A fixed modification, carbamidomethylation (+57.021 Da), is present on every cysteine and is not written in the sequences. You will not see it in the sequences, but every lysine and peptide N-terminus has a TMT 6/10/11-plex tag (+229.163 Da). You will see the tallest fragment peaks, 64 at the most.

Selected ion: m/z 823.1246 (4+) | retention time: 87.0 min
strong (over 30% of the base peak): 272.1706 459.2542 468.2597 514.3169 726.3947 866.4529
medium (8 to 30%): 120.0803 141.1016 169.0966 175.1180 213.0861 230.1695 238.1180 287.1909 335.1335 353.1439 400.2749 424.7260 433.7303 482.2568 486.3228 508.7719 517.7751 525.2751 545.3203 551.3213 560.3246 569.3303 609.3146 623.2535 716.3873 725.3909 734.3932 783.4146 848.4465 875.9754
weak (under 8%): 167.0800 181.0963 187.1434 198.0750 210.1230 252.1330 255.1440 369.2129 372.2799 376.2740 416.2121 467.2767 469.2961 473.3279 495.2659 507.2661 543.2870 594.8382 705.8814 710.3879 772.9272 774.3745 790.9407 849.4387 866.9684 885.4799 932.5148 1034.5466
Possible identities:
- GLNPDGT[Phospho]PALS[Phospho]TLGGFS[Phospho]PASKPSS[Phospho]PR, outside chance, 25%
- GLNPDGT[Phospho]PALST[Phospho]LGGFS[Phospho]PASKPSS[Phospho]PR, outside chance, 25%
- GLNPDGT[Phospho]PALSTLGGFS[Phospho]PAS[Phospho]KPSS[Phospho]PR, outside chance, 15%
Too few site-determining ions to place the modification firmly.
Observed mass: 3288.469 Da
Annotation (best match): 120.0803 [Imm-F], 141.1016 [int(PA-CO)], 169.0966 [int(PA)], 175.1180 [y1], 213.0861 [int(PD)], 230.1695 [intact tag], 255.1440 [y2-NH3], 272.1706 [y2], 287.1909 [b1], 372.2799 [a2], 400.2749 [b2], 486.3228 [a3], 514.3169 [b3], 525.2751 [y5-H3PO4], 569.3303 [y9-H3PO4++], 609.3146 [y9-H2O++], 623.2535 [y5], 726.3947 [b5], 783.4146 [b6], 866.4529 [b7-H3PO4], 1034.5466 [b9-H3PO4]

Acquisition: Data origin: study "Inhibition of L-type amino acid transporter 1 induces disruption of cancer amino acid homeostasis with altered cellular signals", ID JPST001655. The biological source of the sample is Homo sapiens. Experimental condition: material: biliary tract cancer cells; strain: KKU-213; time: 30 min; extract: Fe(III)-IMAC phosphopeptide enrichment. Digest: trypsin. The peptides were measured on Q Exactive.